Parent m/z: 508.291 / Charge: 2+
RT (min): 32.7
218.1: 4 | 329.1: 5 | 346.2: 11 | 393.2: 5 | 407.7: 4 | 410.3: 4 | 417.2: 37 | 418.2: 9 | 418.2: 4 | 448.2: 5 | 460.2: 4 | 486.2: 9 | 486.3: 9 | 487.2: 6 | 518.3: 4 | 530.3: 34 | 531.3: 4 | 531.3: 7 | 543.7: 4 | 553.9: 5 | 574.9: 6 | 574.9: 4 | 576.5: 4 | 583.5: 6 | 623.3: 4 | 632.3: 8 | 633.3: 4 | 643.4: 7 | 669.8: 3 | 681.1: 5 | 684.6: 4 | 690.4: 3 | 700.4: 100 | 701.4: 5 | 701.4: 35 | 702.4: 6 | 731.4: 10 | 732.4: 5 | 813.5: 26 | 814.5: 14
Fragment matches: [(346.2, "y4"), (417.2, "y5 +A"), (530.3, "y6 +I"), (643.4, "y7 +L"), (700.4, "y8 +G"), (813.5, "y9 +I"), (486.2, "b5"), (329.1, "y4-NH3"), (418.2, "y5 M+1"), (531.3, "y6 M+1"), (701.4, "y8 M+1"), (814.5, "y9 M+1")]
Plausible peptides:
1. AMIGLIAGGGR (99%)
PTMs: none; Molecular formula: C43H78N14O12S; Monoisotopic mass: 1014.5644 Da; Matched intensity: 61%; Bond coverage: 6 of 10

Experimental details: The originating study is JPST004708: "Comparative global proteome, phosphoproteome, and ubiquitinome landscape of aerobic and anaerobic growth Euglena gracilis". Sample: Euglena gracilis. Experimental condition: strain: NIES-48; material: cells; treatment: aerobic; medium: nitrogen-free modified Cramer-Myers medium pH 3.5; extract: K-epsilon-GG ubiquitin remnant peptide enrichment; method: timsTOF HT, 60 min gradient, DDA. The digesting enzyme was trypsin. Fragment tolerance: 0.5 m/z.